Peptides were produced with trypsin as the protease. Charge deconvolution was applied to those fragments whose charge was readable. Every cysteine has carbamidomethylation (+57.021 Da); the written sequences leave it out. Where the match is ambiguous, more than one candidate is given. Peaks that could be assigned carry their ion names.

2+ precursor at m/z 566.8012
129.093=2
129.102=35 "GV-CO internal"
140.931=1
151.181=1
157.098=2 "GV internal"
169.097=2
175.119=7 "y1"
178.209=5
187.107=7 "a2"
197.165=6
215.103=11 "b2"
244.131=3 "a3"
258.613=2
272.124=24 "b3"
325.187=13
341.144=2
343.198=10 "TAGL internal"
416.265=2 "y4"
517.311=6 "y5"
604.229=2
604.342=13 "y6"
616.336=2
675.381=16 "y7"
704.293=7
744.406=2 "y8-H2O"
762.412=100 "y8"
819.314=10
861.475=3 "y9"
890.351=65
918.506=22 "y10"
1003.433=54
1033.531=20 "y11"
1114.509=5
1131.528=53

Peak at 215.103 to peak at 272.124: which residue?
The interval measures 57.021 and matches glycine (G), residue mass 57.021.

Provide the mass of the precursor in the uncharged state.
M = (m/z − 1.00728) × 2 = 1131.588 Da.

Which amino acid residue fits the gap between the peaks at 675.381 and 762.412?
gap=87.031; residue=serine (S); residue mass=87.032

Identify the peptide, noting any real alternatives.
  VDGVSASTAGLR, probability 99%

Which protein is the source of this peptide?
Probable multidrug resistance-associated protein lethal(2)03659 isoform X1 (LOC113498587, A0A7E5W1F5, Trichoplusia ni), residues 1175 to 1186.

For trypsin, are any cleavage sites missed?
It has none.

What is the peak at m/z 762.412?
m/z 762.412 is y8: the last 8 residues (SASTAGLR), charge 1+.

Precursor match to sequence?
-0.5 ppm, based on a calculated m/z of 566.8015.